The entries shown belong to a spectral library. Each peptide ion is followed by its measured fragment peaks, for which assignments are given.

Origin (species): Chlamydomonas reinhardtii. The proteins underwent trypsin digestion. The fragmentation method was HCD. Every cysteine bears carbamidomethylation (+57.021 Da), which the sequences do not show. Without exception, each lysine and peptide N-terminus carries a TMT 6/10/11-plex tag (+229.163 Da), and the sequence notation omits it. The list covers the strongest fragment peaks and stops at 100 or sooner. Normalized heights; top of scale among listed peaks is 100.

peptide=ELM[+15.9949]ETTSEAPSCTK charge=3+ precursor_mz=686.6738
1. 1173.580 2 = b9-CH4SO
2. 1166.544 5 = b8
3. 1102.546 7 = b8-CH4SO
4. 1084.536 7
5. 1074.545 2
6. 1019.488 5 = b7-H2O
7. 973.506 3 = b7-CH4SO
8. 955.493 5
9. 950.470 5 = b6
10. 937.479 2
11. 932.468 3
12. 931.539 8
13. 913.531 2
14. 892.477 7 = y6
15. 886.471 4 = b6-CH4SO
16. 874.517 2
17. 868.464 3
18. 849.418 13 = b5
19. 821.437 49 = y5
20. 805.392 2
21. 803.430 5 = y5-H2O
22. 785.423 6 = b5-CH4SO
23. 773.469 13
24. 748.373 21 = b4
25. 734.369 5
26. 724.385 34 = y4
27. 720.384 2
28. 706.374 5 = y4-H2O
29. 702.433 35
30. 684.424 4
31. 684.375 13 = b4-CH4SO
32. 656.381 5
33. 645.414 6
34. 637.352 29 = y3
35. 619.330 20 = b3
36. 617.418 7
37. 581.256 7
38. 574.375 20
39. 563.244 6
40. 556.367 2
41. 555.333 9 = b3-CH4SO
42. 510.248 2
43. 504.334 30
44. 492.239 5
45. 480.209 10
46. 479.262 2
47. 477.323 23 = y2
48. 473.328 100
49. 473.293 3
50. 472.296 20 = b2
51. 466.732 18
52. 460.239 2
53. 457.727 9
54. 447.313 5
55. 444.302 3 = a2
56. 441.197 13
57. 434.733 6
58. 425.215 10
59. 423.186 11
60. 416.209 6
61. 411.222 15 = y5²⁺
62. 402.212 7
63. 395.192 3
64. 384.210 5
65. 376.297 2
66. 376.275 50 = y1
67. 374.691 3
68. 359.212 14 = b1
69. 342.691 3
70. 340.149 46
71. 331.217 2 = a1
72. 327.111 3
73. 319.180 2 = y3²⁺
74. 313.150 7
75. 310.169 9
76. 269.113 98
77. 254.113 3
78. 244.092 2
79. 242.113 5
80. 230.170 51 = whole tag
81. 230.159 2 = y2-H2O²⁺
82. 229.167 2
83. 217.081 6
84. 213.087 2
85. 212.102 3
86. 199.071 8
87. 198.085 3
88. 198.076 62
89. 189.087 3
90. 185.092 17
91. 175.156 2
92. 175.119 10
93. 173.092 6
94. 171.076 8
95. 170.081 8
96. 167.081 5
97. 158.092 2
98. 157.097 11
99. 133.043 2 = imm. C(cam)
100. 110.071 11
Reliability: very high

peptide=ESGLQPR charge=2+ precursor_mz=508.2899
1. 946.463 2
2. 946.360 2
3. 946.253 2
4. 885.436 2
5. 860.454 61
6. 858.440 91
7. 857.444 87
8. 843.430 7
9. 842.441 2
10. 841.454 2 = b6
11. 840.418 14
12. 839.430 2
13. 786.406 21
14. 768.393 2
15. 762.415 2
16. 744.406 79 = b5
17. 726.395 3 = b5-H2O
18. 716.411 29 = a5
19. 700.414 2
20. 700.134 1
21. 657.365 59 = y6
22. 640.337 2 = y6-NH3
23. 633.374 21
24. 616.348 100 = b4
25. 615.366 2
26. 588.353 46 = a4
27. 587.277 2
28. 573.400 2
29. 570.333 12 = y5
30. 513.310 2 = y4
31. 503.264 83 = b3
32. 499.283 9 = precursor-H2O²⁺
33. 493.283 2
34. 490.276 2
35. 485.253 2 = b3-H2O
36. 475.269 5 = a3
37. 446.243 13 = b2
38. 433.085 1
39. 432.226 2
40. 430.297 1
41. 418.248 2 = a2
42. 400.229 3 = y3
43. 391.720 2
44. 386.202 5 = int. SGLQ
45. 383.203 2 = y3-NH3
46. 382.218 1 = y3-H2O
47. 376.274 6
48. 369.174 2
49. 366.175 9
50. 365.191 7
51. 359.211 31 = b1
52. 359.190 2
53. 355.122 1
54. 348.164 2
55. 331.216 15 = a1
56. 323.169 3
57. 284.908 1
58. 272.171 33 = y2
59. 258.143 3 = int. SGL
60. 256.128 2
61. 255.157 2
62. 255.144 92 = y2-NH3
63. 254.160 2 = y2-H2O
64. 248.179 3
65. 247.196 1
66. 242.150 2 = int. LQ
67. 239.971 2
68. 230.169 52 = whole tag
69. 230.158 2
70. 230.149 5
71. 221.960 6
72. 213.122 2
73. 212.138 13
74. 209.091 3
75. 208.107 2
76. 203.840 1
77. 195.112 1
78. 188.159 10
79. 186.152 1
80. 185.102 2
81. 183.087 1
82. 181.096 2
83. 178.286 1
84. 176.159 3
85. 175.156 1
86. 175.118 32 = y1
87. 173.149 2
88. 171.076 1
89. 158.092 25 = y1-NH3
90. 158.086 2
91. 157.108 2 = y1-H2O
92. 143.117 2
93. 141.101 1
94. 140.081 18
95. 116.302 1
96. 116.070 6
97. 115.086 13
98. 113.071 2
99. 112.087 16 = imm. R-NH3
100. 110.071 7
Reliability: very high

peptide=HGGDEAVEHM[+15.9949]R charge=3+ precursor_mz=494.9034
1. 832.394 12
2. 817.390 8
3. 815.399 29
4. 814.387 15
5. 796.374 35 = b6
6. 725.338 57 = b5
7. 697.347 28 = a5
8. 694.357 7 = y6-CH4SO
9. 671.355 36
10. 663.060 8
11. 643.359 15
12. 623.325 17 = y5-CH4SO
13. 596.298 71 = b4
14. 588.256 11 = y4
15. 542.313 16
16. 524.293 7
17. 524.257 70 = y4-CH4SO
18. 514.315 12
19. 506.245 9
20. 486.258 30
21. 481.271 15 = b3
22. 455.279 12
23. 449.888 9
24. 427.286 8
25. 418.772 8
26. 405.338 7
27. 398.693 15 = b6²⁺
28. 395.215 53 = y3-CH4SO
29. 384.823 9
30. 375.411 8
31. 367.228 41 = b1
32. 363.174 52 = b5²⁺
33. 354.168 11 = b5-H2O²⁺
34. 349.177 9
35. 344.902 8
36. 339.233 16 = a1
37. 319.171 17
38. 306.159 16
39. 301.161 48
40. 298.652 93 = b4²⁺
41. 298.186 6
42. 287.191 8
43. 274.121 6
44. 272.171 15
45. 271.353 7
46. 267.108 10 = int. EH
47. 259.197 8
48. 258.155 16 = y2-CH4SO
49. 249.098 13 = int. EH-H2O
50. 248.180 8
51. 241.139 34 = b3²⁺
52. 230.169 69 = whole tag
53. 230.078 7 = int. GGD
54. 224.795 7
55. 221.103 12
56. 214.367 6
57. 212.628 13 = b2²⁺
58. 209.917 7
59. 198.111 11
60. 184.118 26 = b1²⁺
61. 175.119 100 = y1
62. 169.097 7
63. 164.618 7
64. 158.092 28 = y1-NH3
65. 150.709 6
66. 143.118 8
67. 142.076 6
68. 133.985 8
69. 125.060 7
70. 115.087 13
71. 112.087 29 = imm. R-NH3
72. 110.071 61 = imm. H
Reliability: high